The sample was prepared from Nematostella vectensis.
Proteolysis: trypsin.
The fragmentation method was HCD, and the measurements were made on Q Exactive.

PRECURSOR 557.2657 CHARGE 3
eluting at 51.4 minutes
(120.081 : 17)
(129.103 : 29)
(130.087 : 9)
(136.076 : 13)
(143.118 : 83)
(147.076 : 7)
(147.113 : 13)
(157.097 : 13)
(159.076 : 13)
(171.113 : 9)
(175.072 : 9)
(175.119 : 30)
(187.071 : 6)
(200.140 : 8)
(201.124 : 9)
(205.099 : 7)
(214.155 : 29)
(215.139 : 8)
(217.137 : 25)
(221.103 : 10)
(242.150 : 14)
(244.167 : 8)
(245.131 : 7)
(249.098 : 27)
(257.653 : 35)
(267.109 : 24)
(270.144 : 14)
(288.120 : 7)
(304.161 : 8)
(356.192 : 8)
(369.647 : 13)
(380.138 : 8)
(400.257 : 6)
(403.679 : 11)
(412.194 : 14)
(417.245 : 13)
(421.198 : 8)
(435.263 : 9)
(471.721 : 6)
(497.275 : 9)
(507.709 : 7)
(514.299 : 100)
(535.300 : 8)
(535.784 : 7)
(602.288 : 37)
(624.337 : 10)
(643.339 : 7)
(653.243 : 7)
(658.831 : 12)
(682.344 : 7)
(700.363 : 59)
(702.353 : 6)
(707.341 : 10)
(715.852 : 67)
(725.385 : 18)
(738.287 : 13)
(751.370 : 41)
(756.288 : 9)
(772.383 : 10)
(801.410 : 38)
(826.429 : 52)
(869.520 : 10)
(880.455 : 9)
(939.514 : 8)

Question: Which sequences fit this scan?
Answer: EHMKDDITGEPLER
Est. probability: 0.99

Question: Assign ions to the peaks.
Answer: y4 (514.299) | y6 (700.363) | y7 (801.410) | y4++ (257.653) | y1 (175.119) | b2-H2O (249.098) | b2 (267.109) | b6-H2O (738.287) | b6-H2O++ (369.647) | y3 (417.245) | y4-NH3 (497.275) | y2 (304.161) | b3-H2O (380.138) | y5 (643.339) | int TGE (288.120)

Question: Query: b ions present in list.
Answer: b2.

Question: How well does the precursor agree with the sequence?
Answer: The error is -1.5 ppm relative to the theoretical m/z of 557.2665.

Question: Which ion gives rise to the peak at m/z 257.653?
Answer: m/z 257.653 corresponds to y4++, i.e. the last 4 residues (PLER), charge 2+.